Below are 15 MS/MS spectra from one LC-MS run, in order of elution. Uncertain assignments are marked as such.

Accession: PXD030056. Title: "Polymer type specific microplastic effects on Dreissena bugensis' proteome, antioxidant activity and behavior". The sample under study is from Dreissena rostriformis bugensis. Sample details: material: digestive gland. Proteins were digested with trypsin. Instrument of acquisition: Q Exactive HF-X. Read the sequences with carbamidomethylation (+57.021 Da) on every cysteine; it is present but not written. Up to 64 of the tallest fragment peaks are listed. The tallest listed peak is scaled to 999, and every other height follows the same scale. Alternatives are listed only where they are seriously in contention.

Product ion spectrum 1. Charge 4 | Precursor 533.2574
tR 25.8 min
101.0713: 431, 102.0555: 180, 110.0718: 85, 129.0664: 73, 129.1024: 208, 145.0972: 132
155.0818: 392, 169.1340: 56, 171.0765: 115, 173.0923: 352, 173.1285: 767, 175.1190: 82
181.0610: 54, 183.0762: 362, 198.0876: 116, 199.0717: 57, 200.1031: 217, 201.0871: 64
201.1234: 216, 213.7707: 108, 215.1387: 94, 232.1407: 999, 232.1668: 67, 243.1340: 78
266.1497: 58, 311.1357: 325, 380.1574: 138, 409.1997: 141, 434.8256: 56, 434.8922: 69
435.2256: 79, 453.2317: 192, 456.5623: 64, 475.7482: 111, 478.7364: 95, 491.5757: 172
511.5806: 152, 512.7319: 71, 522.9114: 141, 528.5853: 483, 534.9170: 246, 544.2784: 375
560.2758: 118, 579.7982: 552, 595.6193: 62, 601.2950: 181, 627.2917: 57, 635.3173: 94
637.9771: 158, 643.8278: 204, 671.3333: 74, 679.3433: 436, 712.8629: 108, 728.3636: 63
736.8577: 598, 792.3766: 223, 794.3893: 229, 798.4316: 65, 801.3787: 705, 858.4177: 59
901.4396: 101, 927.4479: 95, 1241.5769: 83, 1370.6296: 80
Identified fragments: 175.1190: y1 | 232.1407: y2 | 560.2758: y5 | 794.3893: y7 | 475.7482: y8++ | 544.2784: y9++ | 579.7982: y10++ | 643.8278: y11++ | 679.3433: y12++ | 453.2317: y12+++ | 736.8577: y13++ | 491.5757: y13+++ | 801.3787: y14++ | 901.4396: y16++ | 601.2950: y16+++ | 201.0871: b2 | 635.3173: y11-NH3++ | 792.3766: y14-H2O++ | 183.0762: b2-H2O | 311.1357: b3-H2O | 102.0555: a1 | 173.0923: a2 | 173.1285: int(SI-CO) | 200.1031: int(AQ) | 201.1234: int(SI) | 215.1387: int(IE-CO) | 243.1340: int(IE) | 101.0713: immonium Q | 110.0718: immonium H
Potential peptides:
  EAQSIEDAQAHRPHNVDGR [0.99]
Mods: none

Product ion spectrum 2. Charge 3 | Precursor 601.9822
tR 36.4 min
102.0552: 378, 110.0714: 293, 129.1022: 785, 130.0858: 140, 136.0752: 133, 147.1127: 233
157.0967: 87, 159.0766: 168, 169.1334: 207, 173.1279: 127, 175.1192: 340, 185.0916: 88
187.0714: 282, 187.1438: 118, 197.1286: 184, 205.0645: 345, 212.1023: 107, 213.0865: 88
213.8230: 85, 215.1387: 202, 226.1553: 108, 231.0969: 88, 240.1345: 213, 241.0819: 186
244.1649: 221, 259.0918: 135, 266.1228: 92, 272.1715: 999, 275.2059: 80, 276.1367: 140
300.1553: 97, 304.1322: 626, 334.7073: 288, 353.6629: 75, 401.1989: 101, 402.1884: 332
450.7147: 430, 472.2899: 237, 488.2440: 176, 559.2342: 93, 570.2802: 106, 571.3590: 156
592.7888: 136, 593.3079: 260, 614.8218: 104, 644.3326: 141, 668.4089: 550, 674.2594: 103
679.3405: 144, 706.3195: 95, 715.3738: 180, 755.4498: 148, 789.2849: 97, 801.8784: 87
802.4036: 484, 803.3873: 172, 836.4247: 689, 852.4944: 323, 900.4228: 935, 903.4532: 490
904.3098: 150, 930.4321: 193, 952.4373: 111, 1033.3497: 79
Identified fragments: 175.1192: y1 | 272.1715: y2 | 472.2899: y4 | 571.3590: y5 | 668.4089: y6 | 334.7073: y6++ | 755.4498: y7 | 852.4944: y8 | 952.4373: b8 | 102.0552: immonium E | 110.0714: immonium H
Potential peptides:
  SKHQVENEPSPVVTPR [0.90]
Mods: none

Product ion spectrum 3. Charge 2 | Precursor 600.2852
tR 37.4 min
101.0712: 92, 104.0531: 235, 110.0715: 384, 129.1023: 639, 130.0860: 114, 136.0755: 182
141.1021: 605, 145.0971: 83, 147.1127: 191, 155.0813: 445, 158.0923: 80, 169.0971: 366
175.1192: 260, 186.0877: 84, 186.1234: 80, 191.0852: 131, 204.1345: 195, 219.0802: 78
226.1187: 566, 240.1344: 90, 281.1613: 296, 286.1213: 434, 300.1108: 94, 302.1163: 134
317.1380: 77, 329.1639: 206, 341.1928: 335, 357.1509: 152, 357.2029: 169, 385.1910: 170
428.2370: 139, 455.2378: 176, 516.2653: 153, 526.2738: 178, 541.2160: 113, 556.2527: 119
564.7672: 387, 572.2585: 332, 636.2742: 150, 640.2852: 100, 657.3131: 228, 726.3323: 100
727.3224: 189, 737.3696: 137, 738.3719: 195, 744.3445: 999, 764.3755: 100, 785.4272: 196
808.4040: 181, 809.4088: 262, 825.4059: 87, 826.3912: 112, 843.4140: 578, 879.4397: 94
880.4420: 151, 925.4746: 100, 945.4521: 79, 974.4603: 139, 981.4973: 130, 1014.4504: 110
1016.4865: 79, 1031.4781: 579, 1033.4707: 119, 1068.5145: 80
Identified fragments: 147.1127: y1 | 204.1345: y2 | 341.1928: y3 | 455.2378: y4 | 526.2738: y5 | 657.3131: y6 | 329.1639: y6++ | 744.3445: y7 | 843.4140: y8 | 974.4603: y9 | 1031.4781: y10 | 564.7672: y11++ | 169.0971: b2 | 226.1187: b3 | 129.1023: y1-H2O | 130.0860: y1-NH3 | 186.1234: y2-H2O | 640.2852: y6-NH3 | 726.3323: y7-H2O | 825.4059: y8-H2O | 826.3912: y8-NH3 | 1014.4504: y10-NH3 | 556.2527: y11-NH3++ | 727.3224: b8-H2O | 141.1021: a2 | 155.0813: int(PG) | 158.0923: int(AN-CO) | 186.0877: int(AN) | 191.0852: int(SM-CO) | 219.0802: int(SM) | 286.1213: int(PGM) | 385.1910: int(PGMV) | 104.0531: immonium M | 110.0715: immonium H
Potential peptides:
  APGMVSMANHGK [0.99]
Mods: none

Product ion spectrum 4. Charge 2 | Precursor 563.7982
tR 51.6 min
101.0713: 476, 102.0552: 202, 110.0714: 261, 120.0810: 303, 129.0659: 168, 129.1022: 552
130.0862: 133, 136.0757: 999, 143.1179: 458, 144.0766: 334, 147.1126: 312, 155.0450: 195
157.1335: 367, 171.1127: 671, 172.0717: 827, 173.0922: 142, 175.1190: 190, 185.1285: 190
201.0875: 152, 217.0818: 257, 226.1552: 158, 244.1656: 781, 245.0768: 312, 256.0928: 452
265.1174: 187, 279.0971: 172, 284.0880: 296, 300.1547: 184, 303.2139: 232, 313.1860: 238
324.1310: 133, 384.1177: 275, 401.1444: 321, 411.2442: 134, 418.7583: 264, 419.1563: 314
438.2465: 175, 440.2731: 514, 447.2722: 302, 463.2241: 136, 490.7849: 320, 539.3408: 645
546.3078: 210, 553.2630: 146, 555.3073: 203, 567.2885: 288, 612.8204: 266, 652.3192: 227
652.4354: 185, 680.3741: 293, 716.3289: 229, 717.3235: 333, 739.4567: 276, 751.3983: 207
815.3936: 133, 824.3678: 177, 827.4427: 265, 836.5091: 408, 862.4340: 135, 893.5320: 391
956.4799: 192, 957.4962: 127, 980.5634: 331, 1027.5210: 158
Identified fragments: 147.1126: y1 | 244.1656: y2 | 438.2465: y4 | 567.2885: y5 | 680.3741: y6 | 827.4427: y7 | 956.4799: y8 | 1027.5210: y9 | 171.1127: b2 | 300.1547: b3 | 129.1022: y1-H2O | 130.0862: y1-NH3 | 226.1552: y2-H2O | 143.1179: a2 | 324.1310: int(EGH) | 102.0552: immonium E | 110.0714: immonium H | 120.0810: immonium F
Potential peptides:
  VAEFLEGHPK [0.99]
Mods: none

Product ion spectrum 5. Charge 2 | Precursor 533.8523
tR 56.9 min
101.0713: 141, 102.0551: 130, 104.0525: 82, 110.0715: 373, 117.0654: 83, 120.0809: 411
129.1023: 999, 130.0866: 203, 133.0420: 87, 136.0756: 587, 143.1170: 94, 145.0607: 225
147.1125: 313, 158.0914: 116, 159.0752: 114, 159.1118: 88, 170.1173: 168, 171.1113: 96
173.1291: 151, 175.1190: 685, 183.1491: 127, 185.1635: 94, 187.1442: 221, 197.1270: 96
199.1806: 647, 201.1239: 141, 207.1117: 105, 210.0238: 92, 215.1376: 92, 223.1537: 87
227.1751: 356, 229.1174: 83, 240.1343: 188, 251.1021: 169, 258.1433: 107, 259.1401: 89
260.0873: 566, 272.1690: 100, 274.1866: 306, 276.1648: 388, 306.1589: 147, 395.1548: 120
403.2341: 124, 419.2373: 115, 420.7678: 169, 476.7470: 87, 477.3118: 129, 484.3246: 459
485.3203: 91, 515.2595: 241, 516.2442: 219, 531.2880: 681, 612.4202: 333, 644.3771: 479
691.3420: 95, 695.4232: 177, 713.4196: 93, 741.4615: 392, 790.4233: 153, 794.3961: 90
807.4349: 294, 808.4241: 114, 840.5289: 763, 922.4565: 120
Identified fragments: 175.1190: y1 | 484.3246: y4 | 612.4202: y5 | 741.4615: y6 | 840.5289: y7 | 420.7678: y7++ | 477.3118: y8++ | 227.1751: b2 | 158.0914: y1-NH3 | 199.1806: a2 | 102.0551: immonium E
Potential peptides:
  IIVEKPVLR [0.98]
Mods: none
Probably co-isolated: SGDYIQEVR, 2+, precursor 533.76. Ions: 145.0607: b2 | 260.0873: b3 | 274.1866: y2 | 531.2880: y4 | 644.3771: y5 | 807.4349: y6 | 922.4565: y7

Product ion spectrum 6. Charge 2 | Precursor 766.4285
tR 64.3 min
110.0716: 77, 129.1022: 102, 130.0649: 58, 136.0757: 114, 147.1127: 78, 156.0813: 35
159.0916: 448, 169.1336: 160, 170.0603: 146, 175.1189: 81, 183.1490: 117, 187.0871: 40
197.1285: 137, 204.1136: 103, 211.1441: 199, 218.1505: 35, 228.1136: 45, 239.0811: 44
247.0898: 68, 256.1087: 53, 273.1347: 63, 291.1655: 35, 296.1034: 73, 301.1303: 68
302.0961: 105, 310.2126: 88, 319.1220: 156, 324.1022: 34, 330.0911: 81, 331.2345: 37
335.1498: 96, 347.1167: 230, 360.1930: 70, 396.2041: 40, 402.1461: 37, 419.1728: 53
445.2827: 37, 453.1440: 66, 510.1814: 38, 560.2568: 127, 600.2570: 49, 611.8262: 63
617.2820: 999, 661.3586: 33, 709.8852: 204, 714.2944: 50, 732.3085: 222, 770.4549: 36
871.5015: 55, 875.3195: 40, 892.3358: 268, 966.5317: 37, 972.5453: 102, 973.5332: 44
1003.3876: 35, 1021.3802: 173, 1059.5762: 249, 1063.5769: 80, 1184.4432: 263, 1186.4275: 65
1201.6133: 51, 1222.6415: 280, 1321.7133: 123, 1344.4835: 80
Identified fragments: 147.1127: y1 | 218.1505: y2 | 331.2345: y3 | 770.4549: y7 | 871.5015: y8 | 972.5453: y9 | 1059.5762: y10 | 1222.6415: y11 | 611.8262: y11++ | 1321.7133: y12 | 709.8852: y13++ | 211.1441: b2 | 310.2126: b3 | 661.3586: b6 | 1201.6133: b11 | 129.1022: y1-H2O | 183.1490: a2 | 360.1930: int(PVY) | 136.0757: immonium Y
Potential peptides:
  LPVYSTTARPDIAK [0.99]
Mods: none

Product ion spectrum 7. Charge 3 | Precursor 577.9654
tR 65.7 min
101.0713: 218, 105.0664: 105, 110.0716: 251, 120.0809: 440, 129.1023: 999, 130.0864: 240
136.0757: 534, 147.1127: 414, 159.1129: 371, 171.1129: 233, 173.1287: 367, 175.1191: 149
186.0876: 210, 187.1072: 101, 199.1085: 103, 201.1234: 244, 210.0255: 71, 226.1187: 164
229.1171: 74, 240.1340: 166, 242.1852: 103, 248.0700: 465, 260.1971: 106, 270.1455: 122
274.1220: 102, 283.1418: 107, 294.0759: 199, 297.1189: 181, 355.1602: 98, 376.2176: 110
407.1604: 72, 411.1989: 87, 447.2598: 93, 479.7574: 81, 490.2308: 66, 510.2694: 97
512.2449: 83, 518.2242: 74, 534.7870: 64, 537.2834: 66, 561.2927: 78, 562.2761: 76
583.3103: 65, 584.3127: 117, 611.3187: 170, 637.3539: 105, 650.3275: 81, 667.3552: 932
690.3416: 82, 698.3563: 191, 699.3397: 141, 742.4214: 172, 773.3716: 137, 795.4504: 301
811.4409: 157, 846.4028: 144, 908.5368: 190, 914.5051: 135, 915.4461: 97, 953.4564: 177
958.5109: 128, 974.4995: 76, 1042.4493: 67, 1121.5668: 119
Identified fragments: 147.1127: y1 | 376.2176: y3 | 447.2598: y4 | 584.3127: y5 | 698.3563: y6 | 811.4409: y7 | 958.5109: y8 | 479.7574: y8++ | 1121.5668: y9 | 561.2927: y9++ | 199.1085: b2 | 512.2449: b5 | 611.3187: b6 | 129.1023: y1-H2O | 130.0864: y1-NH3 | 171.1129: a2 | 283.1418: int(PQG) | 411.1989: int(PQGQ) | 510.2694: int(PQGQV) | 101.0713: immonium Q | 110.0716: immonium H | 120.0809: immonium F | 136.0757: immonium Y
Potential peptides:
  TPQGQVYFLNHATQK [0.99]
Mods: none

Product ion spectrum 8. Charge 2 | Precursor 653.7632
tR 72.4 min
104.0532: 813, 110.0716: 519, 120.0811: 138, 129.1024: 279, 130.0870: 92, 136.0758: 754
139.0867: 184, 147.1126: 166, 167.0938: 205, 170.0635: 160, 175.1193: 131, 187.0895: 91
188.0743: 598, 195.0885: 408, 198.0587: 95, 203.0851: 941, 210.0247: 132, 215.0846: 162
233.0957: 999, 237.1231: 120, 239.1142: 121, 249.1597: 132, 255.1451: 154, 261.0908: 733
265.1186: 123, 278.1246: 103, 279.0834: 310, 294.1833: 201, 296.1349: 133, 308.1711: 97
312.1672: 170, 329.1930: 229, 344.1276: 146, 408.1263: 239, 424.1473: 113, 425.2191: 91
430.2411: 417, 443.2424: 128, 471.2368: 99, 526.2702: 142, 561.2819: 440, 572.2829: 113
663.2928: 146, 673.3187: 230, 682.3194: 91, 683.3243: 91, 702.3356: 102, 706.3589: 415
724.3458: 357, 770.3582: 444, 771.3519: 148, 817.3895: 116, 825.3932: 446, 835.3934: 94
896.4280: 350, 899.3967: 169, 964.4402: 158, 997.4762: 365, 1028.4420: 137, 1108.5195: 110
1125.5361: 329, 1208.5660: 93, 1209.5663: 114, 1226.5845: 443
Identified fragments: 147.1126: y1 | 294.1833: y2 | 425.2191: y3 | 526.2702: y4 | 770.3582: y6 | 899.3967: y7 | 1028.4420: y8 | 279.0834: b2 | 408.1263: b3 | 129.1024: y1-H2O | 130.0870: y1-NH3 | 706.3589: y6-CH4SO | 964.4402: y8-CH4SO | 215.0846: b2-CH4SO | 344.1276: b3-CH4SO | 104.0532: immonium M | 120.0811: immonium F
Potential peptides:
  M[Oxidation]MEEPM[Oxidation]TMFK [0.60]
  MM[Oxidation]EEPM[Oxidation]TMFK [0.40]
Localization is not certain.

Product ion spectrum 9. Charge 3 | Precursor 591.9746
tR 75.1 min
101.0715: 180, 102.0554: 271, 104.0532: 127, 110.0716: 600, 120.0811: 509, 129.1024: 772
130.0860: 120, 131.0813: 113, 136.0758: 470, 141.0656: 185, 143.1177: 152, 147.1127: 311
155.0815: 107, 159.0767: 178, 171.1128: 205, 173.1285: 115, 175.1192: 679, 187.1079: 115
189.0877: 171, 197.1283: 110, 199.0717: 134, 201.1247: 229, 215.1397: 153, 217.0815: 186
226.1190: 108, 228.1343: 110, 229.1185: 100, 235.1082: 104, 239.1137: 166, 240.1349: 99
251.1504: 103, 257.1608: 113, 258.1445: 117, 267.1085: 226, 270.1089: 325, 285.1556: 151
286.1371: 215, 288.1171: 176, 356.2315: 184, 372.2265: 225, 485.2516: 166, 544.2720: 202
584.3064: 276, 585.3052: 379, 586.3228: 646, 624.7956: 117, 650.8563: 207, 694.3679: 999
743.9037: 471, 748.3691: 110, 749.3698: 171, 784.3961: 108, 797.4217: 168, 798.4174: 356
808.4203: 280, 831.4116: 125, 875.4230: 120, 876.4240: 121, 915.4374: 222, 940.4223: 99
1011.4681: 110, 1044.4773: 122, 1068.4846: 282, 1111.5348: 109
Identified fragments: 175.1192: y1 | 586.3228: y10++ | 650.8563: y11++ | 694.3679: y12++ | 743.9037: y13++ | 808.4203: y14++ | 159.0767: b2 | 288.1171: b3 | 141.0656: b2-H2O | 270.1089: b3-H2O | 131.0813: a2 | 285.1556: int(GLN) | 102.0554: immonium E
Potential peptides:
  ASEVSEGLNLNTIRDR [0.90]
Mods: none

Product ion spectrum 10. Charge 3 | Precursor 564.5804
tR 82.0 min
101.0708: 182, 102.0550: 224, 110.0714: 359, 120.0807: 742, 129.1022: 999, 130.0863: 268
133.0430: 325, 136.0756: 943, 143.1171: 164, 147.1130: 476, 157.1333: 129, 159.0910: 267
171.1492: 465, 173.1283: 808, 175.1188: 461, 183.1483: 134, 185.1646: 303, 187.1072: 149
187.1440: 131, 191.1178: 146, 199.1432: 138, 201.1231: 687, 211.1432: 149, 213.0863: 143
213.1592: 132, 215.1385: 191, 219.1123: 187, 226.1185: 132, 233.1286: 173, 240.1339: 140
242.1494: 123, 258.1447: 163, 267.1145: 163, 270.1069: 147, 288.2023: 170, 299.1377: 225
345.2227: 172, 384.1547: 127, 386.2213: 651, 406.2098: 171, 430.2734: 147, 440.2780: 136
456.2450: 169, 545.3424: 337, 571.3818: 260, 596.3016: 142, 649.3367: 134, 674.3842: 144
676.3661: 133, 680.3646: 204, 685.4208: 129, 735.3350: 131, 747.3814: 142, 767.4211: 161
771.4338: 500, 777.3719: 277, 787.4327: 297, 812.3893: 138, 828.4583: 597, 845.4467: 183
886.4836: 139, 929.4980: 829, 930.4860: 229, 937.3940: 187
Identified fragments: 147.1130: y1 | 406.2098: y3 | 777.3719: y6 | 937.3940: y7 | 384.1547: b3 | 129.1022: y1-H2O | 130.0863: y1-NH3 | 258.1447: y2-NH3 | 299.1377: a2 | 101.0708: immonium Q | 133.0430: immonium C(cam) | 136.0756: immonium Y | 159.0910: immonium W
Potential peptides:
  YYGASNVCGWQMQK [0.90]
Mods: only the fixed ones

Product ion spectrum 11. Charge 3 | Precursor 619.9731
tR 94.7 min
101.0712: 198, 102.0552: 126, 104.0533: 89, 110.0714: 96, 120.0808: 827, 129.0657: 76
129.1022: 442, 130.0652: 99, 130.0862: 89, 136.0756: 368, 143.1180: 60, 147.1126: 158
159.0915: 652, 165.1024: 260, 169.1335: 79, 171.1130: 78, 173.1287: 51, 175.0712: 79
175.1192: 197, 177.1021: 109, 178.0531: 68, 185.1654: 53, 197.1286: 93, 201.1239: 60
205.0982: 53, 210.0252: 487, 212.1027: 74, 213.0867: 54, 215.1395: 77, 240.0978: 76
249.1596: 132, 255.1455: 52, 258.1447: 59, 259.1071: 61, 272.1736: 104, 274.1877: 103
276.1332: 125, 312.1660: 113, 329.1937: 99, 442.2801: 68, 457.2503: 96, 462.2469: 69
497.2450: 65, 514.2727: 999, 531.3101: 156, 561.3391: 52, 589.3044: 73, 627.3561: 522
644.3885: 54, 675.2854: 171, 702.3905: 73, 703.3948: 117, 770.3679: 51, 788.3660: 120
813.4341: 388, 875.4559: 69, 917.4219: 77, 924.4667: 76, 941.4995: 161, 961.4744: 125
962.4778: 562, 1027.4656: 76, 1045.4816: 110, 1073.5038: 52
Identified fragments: 175.1192: y1 | 272.1736: y2 | 329.1937: y3 | 165.1024: y3++ | 457.2503: y4 | 514.2727: y5 | 627.3561: y6 | 813.4341: y7 | 941.4995: y8 | 675.2854: b6 | 788.3660: b7 | 917.4219: b8 | 1045.4816: b9 | 255.1455: y2-NH3 | 312.1660: y3-NH3 | 497.2450: y5-NH3 | 924.4667: y8-NH3 | 770.3679: b7-H2O | 1027.4656: b9-H2O | 175.0712: a2 | 143.1180: int(IG-CO) | 171.1130: int(IG) | 101.0712: immonium Q | 102.0552: immonium E | 159.0915: immonium W
Potential peptides:
  DSDKTQLEQWIGQGPR [0.99]
Mods: none

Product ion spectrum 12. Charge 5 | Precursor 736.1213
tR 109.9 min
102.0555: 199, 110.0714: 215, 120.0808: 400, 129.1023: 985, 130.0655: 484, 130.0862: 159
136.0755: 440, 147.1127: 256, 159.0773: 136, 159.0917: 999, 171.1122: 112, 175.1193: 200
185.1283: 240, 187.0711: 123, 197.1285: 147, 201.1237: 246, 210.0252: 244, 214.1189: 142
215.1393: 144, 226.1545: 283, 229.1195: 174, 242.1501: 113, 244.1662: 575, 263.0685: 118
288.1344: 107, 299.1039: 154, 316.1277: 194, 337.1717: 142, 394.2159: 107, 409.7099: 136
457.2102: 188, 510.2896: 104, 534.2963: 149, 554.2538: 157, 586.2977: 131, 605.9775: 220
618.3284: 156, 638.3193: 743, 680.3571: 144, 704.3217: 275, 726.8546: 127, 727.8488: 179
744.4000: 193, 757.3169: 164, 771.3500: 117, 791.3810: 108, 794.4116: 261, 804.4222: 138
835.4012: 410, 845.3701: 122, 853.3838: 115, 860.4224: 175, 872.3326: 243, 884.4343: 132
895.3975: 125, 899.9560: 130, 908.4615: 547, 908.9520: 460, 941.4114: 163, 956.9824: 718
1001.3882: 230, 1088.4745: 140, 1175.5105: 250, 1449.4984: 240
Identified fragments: 147.1127: y1 | 244.1662: y2 | 744.4000: y6 | 510.2896: y8++ | 680.3571: y11++ | 794.4116: y13++ | 908.4615: y15++ | 605.9775: y15+++ | 956.9824: y16++ | 638.3193: y16+++ | 226.1545: b2 | 757.3169: b6 | 872.3326: b7 | 1001.3882: b8 | 1449.4984: b12 | 129.1023: y1-H2O | 130.0862: y1-NH3 | 899.9560: y15-NH3++ | 159.0773: int(GE-CO) | 187.0711: int(GE) | 201.1237: int(ID-CO) | 229.1195: int(ID) | 263.0685: int(M[Oxidation]D) | 288.1344: int(EW-CO) | 316.1277: int(EW) | 457.2102: int(PMID) | 102.0555: immonium E | 120.0808: immonium F | 159.0917: immonium W
Potential peptides:
  KPDDWDDEM[Oxidation]DGEWEPPMIDNPEFKGEWKPK [0.90]
Mods: oxidation on M9

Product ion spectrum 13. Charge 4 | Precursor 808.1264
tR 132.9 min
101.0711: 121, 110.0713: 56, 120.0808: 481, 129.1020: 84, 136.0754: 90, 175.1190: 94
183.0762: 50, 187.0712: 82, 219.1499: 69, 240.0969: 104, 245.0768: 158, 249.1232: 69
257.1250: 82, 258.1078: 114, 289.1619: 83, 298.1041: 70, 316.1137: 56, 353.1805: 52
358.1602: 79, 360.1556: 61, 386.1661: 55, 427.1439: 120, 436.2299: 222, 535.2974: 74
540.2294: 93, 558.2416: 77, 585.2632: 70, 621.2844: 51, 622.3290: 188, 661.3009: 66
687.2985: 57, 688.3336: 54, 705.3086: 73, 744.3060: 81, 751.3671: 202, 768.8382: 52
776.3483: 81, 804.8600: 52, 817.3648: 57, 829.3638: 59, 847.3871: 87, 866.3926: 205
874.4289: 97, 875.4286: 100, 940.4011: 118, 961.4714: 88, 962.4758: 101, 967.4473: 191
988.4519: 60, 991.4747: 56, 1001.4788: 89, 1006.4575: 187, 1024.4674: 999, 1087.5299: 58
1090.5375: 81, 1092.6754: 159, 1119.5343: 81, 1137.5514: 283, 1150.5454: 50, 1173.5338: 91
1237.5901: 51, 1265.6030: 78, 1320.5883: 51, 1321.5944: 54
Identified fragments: 817.3648: y6 | 1001.4788: y8 | 1173.5338: y10 | 1320.5883: y11 | 768.8382: y13++ | 940.4011: y17++ | 991.4747: y26+++ | 258.1078: b2 | 1150.5454: b21++ | 240.0969: b2-H2O | 353.1805: b3-H2O | 988.4519: b8-NH3 | 1087.5299: b9-NH3 | 101.0711: a1 | 110.0713: immonium H | 120.0808: immonium F | 136.0754: immonium Y | 1321.5944: y11 isotope
Potential peptides:
  QEILDKYDVFVGSQATDFGDALNRHDEF [0.90]
Mods: none

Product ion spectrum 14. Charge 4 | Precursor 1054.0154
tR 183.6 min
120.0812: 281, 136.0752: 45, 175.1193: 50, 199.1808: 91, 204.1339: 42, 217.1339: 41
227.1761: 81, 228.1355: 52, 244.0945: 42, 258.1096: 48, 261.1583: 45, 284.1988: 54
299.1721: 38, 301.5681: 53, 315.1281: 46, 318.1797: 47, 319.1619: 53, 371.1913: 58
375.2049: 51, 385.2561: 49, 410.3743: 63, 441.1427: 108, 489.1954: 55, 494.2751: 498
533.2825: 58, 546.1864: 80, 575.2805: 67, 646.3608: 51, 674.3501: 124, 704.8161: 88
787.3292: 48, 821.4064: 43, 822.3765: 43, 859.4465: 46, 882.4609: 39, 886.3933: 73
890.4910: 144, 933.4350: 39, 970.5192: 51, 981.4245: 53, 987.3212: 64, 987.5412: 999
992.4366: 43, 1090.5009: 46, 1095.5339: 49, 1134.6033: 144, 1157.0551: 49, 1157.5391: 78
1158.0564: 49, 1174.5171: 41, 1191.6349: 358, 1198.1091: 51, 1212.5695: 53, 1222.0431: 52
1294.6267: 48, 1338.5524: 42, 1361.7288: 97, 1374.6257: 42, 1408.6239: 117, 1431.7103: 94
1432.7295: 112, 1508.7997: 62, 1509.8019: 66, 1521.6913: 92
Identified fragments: 175.1193: y1 | 533.2825: y5 | 646.3608: y6 | 890.4910: y8 | 987.5412: y9 | 494.2751: y9++ | 1134.6033: y10 | 1191.6349: y11 | 1361.7288: y13 | 1508.7997: y14 | 1431.7103: y28++ | 261.1583: b2 | 375.2049: b3 | 575.2805: b5 | 674.3501: b6 | 981.4245: b8 | 1408.6239: b12 | 1521.6913: b13 | 970.5192: y9-NH3 | 199.1808: int(IL-CO) | 227.1761: int(IL) | 228.1355: int(IN) | 244.0945: int(NE) | 258.1096: int(QE) | 284.1988: int(GIL) | 299.1721: int(LAN) | 315.1281: int(NEA) | 318.1797: int(AVF) | 371.1913: int(LQE) | 546.1864: int(PM[Oxidation]EGD) | 120.0812: immonium F | 1509.8019: y14 isotope
Potential peptides:
  FINEAVM[Oxidation]CLQEGILANPM[Oxidation]EGDIGAVFGLGFPPFLGGPFR [0.90]
Mods: oxidation on M7 and oxidation on M18

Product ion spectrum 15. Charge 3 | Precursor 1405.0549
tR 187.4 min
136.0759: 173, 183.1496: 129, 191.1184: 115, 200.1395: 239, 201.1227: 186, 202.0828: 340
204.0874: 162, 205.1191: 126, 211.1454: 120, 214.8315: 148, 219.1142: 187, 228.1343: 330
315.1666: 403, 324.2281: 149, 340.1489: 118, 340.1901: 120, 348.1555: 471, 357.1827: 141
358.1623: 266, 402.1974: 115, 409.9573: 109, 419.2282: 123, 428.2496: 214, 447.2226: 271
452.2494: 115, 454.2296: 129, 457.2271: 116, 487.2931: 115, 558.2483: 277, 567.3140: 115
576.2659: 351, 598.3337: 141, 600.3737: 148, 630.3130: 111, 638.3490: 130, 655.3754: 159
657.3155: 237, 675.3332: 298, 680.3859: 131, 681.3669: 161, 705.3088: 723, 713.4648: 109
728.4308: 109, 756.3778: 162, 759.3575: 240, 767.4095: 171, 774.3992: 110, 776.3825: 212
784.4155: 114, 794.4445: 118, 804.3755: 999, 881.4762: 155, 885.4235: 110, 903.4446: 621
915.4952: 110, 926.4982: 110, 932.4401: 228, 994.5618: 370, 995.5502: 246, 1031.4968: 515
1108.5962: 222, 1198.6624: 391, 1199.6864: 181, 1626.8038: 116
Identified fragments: 205.1191: y2 | 1198.6624: y12 | 219.1142: b2 | 348.1555: b3 | 447.2226: b4 | 576.2659: b5 | 705.3088: b6 | 804.3755: b7 | 903.4446: b8 | 1031.4968: b9 | 191.1184: a2 | 419.2282: a4 | 776.3825: a7 | 228.1343: int(GGL) | 315.1666: int(LSN) | 324.2281: int(PIL) | 340.1489: int(EVE-H2O) | 358.1623: int(EVE) | 402.1974: int(SNIS) | 428.2496: int(LLSN) | 454.2296: int(NPIE) | 457.2271: int(VEEV) | 487.2931: int(PILY) | 567.3140: int(PIEGGL) | 600.3737: int(PILYL) | 136.0759: immonium Y
Potential peptides:
  FAEVEEVVQPILYLLSDYSSM[Oxidation]VTGTINPIEGGLLSNISV [0.90]
Mods: oxidation on M21